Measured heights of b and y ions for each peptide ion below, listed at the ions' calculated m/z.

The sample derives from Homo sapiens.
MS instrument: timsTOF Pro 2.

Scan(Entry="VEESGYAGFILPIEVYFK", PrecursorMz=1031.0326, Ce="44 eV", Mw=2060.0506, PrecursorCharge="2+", mz=np.array([229.12, 294.18, 358.16, 457.24, 502.21, 556.31, 665.28, 685.36, 736.31, 793.34, 895.49, 940.40, 1008.58, 1053.49, 1121.66, 1166.57, 1263.63, 1268.73, 1325.75, 1376.71, 1396.79]), intensity=np.array([100, 59, 57, 62, 28, 60, 32, 31, 88, 78, 85, 96, 96, 54, 46, 46, 52, 65, 89, 18, 53]), assignment=["b2", "y2", "b3", "y3", "b5", "y4", "b6", "y5", "b7", "b8", "y7", "b9", "y8", "b10", "y9", "b11", "b12", "y10", "y11", "b13", "y12"])

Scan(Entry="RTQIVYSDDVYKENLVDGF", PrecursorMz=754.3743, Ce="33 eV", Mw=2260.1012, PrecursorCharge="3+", mz=np.array([338.13, 386.21, 437.20, 499.30, 539.76, 542.77, 550.29, 589.30, 598.37, 761.43, 793.37, 799.40, 832.38, 848.46, 856.42, 912.96, 921.47, 962.49, 963.49, 1020.01, 1048.52, 1078.52, 1084.53, 1177.58, 1183.60, 1340.65]), intensity=np.array([85, 64, 51, 50, 95, 82, 29, 80, 49, 69, 45, 69, 78, 55, 83, 100, 27, 74, 82, 90, 88, 68, 33, 39, 7, 70]), assignment=["y3", "b3", "y4", "b4", "b9++", "y9++", "y5", "b10++", "b5", "b6", "y7", "b13++", "y14++", "b7", "b14++", "b15++", "y8", "b16++", "b8", "b17++", "b18++", "b9", "y9", "b10", "y10", "b11"])

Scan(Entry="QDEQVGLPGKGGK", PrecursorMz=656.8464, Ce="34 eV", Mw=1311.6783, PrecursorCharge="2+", mz=np.array([244.09, 373.14, 389.25, 543.32, 600.26, 656.41, 657.28, 713.43, 812.50, 940.56, 1052.54, 1069.60, 1166.58, 1184.63]), intensity=np.array([25, 29, 46, 100, 62, 34, 82, 74, 45, 63, 30, 12, 38, 27]), assignment=["b2", "b3", "y4", "y6", "b5", "y7", "b6", "y8", "y9", "y10", "b10", "y11", "b12", "y12"])

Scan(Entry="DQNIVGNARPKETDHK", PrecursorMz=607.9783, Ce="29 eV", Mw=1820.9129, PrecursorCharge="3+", mz=np.array([244.09, 358.14, 471.22, 500.25, 626.82, 676.36, 732.90, 769.88, 789.92, 854.44]), intensity=np.array([58, 43, 40, 23, 100, 33, 42, 53, 35, 23]), assignment=["b2", "b3", "b4", "y4", "y11++", "y12++", "y13++", "b14++", "y14++", "y7"])

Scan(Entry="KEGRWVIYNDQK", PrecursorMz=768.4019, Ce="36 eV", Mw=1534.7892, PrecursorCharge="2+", mz=np.array([258.14, 275.17, 390.20, 471.27, 504.24, 667.30, 756.42, 780.39, 869.50, 1032.56, 1146.61, 1261.63, 1278.66, 1389.69]), intensity=np.array([52, 100, 82, 85, 62, 79, 60, 43, 77, 61, 55, 80, 88, 42]), assignment=["b2", "y2", "y3", "b4", "y4", "y5", "b6", "y6", "b7", "b8", "b9", "b10", "y10", "b11"])